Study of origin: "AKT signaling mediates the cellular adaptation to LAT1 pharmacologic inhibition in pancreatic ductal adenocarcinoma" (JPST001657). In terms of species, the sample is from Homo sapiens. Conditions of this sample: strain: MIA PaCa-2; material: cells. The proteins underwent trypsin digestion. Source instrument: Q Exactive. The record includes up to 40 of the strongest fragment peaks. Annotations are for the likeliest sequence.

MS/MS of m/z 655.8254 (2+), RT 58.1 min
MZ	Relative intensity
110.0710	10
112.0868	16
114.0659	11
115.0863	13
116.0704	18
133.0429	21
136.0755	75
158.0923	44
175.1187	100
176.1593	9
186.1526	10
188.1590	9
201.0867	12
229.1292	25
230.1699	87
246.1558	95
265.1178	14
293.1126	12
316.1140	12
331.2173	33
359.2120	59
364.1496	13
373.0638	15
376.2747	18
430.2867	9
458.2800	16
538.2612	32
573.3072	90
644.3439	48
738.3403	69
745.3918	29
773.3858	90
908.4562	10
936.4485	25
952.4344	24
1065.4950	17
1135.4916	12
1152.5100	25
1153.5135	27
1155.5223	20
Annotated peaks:
- 175.1187: y(1)+
- 246.1558: y(2)+
- 538.2612: y(4)+
- 738.3403: y(6)+
- 952.4344: y(8)+
- 359.2120: b(1)+
- 458.2800: b(2)+
- 573.3072: b(3)+
- 644.3439: b(4)+
- 773.3858: b(5)+
- 936.4485: b(6)+
- 1065.4950: b(7)+
- 158.0923: y(1)-NH3+
- 229.1292: y(2)-NH3+
- 331.2173: a(1)+
- 430.2867: a(2)+
- 745.3918: a(5)+
- 908.4562: a(6)+
- 201.0867: internal-AE
- 265.1178: internal-EY-CO
- 293.1126: internal-EY
- 316.1140: internal-DAE
- 364.1496: internal-AEY
- 112.0868: R-NH3 immonium
- 136.0755: Y immonium
- 230.1699: whole tag
Putative peptide: [+229.1629]-EVDAEYEAR (confidence 0.99)
Mods: a TMT 6/10/11-plex tag on the N-terminus
Monoisotopic mass: 1309.6353 Da
Precursor error: +0.7 ppm
Share of listed intensity explained: 83%
Bond coverage: 8 of 8
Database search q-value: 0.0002
From protein: ADP-ribosylation factor GTPase-activating protein 2 (ARFGAP2, Q8N6H7)
Residues: 440-448
Species: Homo sapiens
Residues the ladder does not order: none